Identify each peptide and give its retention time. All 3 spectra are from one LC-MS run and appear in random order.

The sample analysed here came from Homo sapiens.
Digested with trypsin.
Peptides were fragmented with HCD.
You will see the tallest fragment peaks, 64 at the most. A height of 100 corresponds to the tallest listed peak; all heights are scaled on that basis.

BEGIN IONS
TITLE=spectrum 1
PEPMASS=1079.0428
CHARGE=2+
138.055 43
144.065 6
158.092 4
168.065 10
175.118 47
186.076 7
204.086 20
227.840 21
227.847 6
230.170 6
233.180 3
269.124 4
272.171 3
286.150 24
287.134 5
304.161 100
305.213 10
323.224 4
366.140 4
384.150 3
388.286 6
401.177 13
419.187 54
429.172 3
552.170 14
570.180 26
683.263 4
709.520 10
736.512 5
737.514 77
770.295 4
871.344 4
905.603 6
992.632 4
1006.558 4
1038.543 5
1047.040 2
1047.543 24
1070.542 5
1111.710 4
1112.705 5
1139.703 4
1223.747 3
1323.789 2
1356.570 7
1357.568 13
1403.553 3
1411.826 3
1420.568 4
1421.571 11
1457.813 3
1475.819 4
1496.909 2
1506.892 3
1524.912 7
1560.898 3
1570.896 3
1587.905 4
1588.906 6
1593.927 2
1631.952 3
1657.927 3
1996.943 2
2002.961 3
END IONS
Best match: [TMTpro]-K[TMTpro]PASFM[Oxidation]TSIC[Trioxidation]DER - very likely
Interpreted peaks: 175.12 y1 | 304.16 y2 | 419.19 y3 | 570.18 y4 | 683.26 y5 | 770.30 y6 | 871.34 y7 | 1420.57 y12 | 737.51 b1 | 905.60 b3 | 992.63 b4 | 1139.70 b5 | 1587.91 b9 | 158.09 y1-NH3 | 286.15 y2-H2O | 287.13 y2-NH3 | 401.18 y3-H2O | 552.17 y4-H2O | 1356.57 y12-CH4SO | 1403.55 y12-NH3 | 1323.79 b7-CH4SO | 709.52 a1 | 1111.71 a5 | 1047.04 prec-CH4SO^2+ | 305.21 whole tag | 1112.71 a5 13C | 1588.91 b9 13C
tR = 128.4 min

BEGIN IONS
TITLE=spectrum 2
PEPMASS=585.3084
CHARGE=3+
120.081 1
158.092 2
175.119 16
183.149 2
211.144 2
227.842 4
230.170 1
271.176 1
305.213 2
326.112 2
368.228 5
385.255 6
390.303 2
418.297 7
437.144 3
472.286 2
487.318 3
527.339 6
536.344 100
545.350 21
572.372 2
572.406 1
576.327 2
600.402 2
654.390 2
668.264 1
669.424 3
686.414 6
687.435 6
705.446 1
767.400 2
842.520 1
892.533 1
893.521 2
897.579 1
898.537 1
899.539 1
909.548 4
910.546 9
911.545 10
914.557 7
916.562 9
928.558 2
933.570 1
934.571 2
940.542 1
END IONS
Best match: [TMTpro]-LPGNISSLNVEC[Trioxidation]R - very likely
Interpreted peaks: 175.12 y1 | 326.11 y2 | 668.26 y5 | 418.30 b1 | 572.37 b3 | 686.41 b4 | 158.09 y1-NH3 | 437.14 y3-H2O | 390.30 a1 | 305.21 whole tag
tR = 170.4 min

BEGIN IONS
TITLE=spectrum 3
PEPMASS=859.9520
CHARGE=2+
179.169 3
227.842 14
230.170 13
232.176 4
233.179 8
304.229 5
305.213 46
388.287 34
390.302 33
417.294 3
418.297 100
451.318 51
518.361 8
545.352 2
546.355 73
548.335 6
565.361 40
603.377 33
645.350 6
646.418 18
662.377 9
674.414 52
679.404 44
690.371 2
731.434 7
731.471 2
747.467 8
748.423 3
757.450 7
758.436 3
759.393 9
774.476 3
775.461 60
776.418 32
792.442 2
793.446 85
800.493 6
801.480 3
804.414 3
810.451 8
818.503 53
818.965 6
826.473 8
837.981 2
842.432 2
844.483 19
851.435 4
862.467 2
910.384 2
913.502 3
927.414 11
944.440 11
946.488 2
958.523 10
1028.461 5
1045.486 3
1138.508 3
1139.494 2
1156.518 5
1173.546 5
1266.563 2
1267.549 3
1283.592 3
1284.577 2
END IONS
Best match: [TMTpro]-LQGATC[Trioxidation]NNNK[TMTpro] - very likely
Interpreted peaks: 451.32 y1 | 565.36 y2 | 679.40 y3 | 793.45 y4 | 944.44 y5 | 1045.49 y6 | 1173.55 y8 | 418.30 b1 | 546.36 b2 | 603.38 b3 | 674.41 b4 | 775.46 b5 | 548.34 y2-NH3 | 662.38 y3-NH3 | 776.42 y4-NH3 | 927.41 y5-NH3 | 1028.46 y6-NH3 | 1156.52 y8-NH3 | 1283.59 y9-H2O | 1284.58 y9-NH3 | 757.45 b5-H2O | 758.44 b5-NH3 | 390.30 a1 | 518.36 a2 | 646.42 a4 | 747.47 a5 | 851.44 prec-NH3^2+ | 305.21 whole tag
tR = 117.1 min